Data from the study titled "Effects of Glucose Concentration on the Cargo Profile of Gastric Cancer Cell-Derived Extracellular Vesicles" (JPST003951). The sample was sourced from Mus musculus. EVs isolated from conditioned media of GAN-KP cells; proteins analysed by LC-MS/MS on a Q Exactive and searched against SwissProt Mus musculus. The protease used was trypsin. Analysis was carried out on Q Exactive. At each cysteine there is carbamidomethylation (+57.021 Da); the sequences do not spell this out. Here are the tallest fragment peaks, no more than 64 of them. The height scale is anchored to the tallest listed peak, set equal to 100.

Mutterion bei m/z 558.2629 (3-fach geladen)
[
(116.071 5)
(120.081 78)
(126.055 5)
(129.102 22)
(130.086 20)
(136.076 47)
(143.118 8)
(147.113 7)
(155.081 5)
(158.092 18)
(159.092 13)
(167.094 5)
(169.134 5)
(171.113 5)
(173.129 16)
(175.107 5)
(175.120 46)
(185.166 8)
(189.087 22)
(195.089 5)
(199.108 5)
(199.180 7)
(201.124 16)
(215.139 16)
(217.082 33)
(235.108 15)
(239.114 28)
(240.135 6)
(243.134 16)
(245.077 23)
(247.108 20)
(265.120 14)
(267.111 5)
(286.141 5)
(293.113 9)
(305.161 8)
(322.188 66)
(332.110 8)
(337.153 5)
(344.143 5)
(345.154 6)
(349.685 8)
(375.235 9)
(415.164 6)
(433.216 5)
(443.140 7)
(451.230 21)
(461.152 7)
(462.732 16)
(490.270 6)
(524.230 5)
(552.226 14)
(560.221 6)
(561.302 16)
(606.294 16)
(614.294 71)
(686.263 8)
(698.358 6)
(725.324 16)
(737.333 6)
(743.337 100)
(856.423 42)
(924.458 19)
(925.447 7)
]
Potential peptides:
1) SEDEVGSLIEYEFR 0.99
Mods: none; Elemental formula: C73H109N17O28; Error: +2.4 ppm; Explained intensity: 68%; Cleavages seen: 10 of 13; Residues the ladder does not order: S1-E2, G6-L8
Peak annotations:
[
(116.071 5) <?>
(120.081 78) <imm. F>
(126.055 5) <?>
(129.102 22) <?>
(130.086 20) <?>
(136.076 47) <imm. Y>
(143.118 8) <?>
(147.113 7) <?>
(155.081 5) <?>
(158.092 18) <y1-NH3+>
(159.092 13) <?>
(167.094 5) <?>
(169.134 5) <?>
(171.113 5) <?>
(173.129 16) <SL-CO internal>
(175.107 5) <?>
(175.120 46) <y1+>
(185.166 8) <?>
(189.087 22) <a2+>
(195.089 5) <?>
(199.108 5) <?>
(199.180 7) <?>
(201.124 16) <SL internal>
(215.139 16) <IE-CO internal>
(217.082 33) <b2+>
(235.108 15) <?>
(239.114 28) <?>
(240.135 6) <?>
(243.134 16) <IE internal>
(245.077 23) <ED internal>
(247.108 20) <?>
(265.120 14) <EY-CO internal>
(267.111 5) <?>
(286.141 5) <EVG internal>
(293.113 9) <EY internal>
(305.161 8) <y2-NH3+>
(322.188 66) <y2+>
(332.110 8) <b3+>
(337.153 5) <?>
(344.143 5) <DEV internal>
(345.154 6) <?>
(349.685 8) <?>
(375.235 9) <?>
(415.164 6) <?>
(433.216 5) <y3-H2O+>
(443.140 7) <b4-H2O+>
(451.230 21) <y3+>
(461.152 7) <b4+>
(462.732 16) <?>
(490.270 6) <?>
(524.230 5) <?>
(552.226 14) <?>
(560.221 6) <b5+>
(561.302 16) <?>
(606.294 16) <?>
(614.294 71) <y4+>
(686.263 8) <b7-H2O+>
(698.358 6) <?>
(725.324 16) <y5-H2O+>
(737.333 6) <?>
(743.337 100) <y5+>
(856.423 42) <y6+>
(924.458 19) <?>
(925.447 7) <?>
]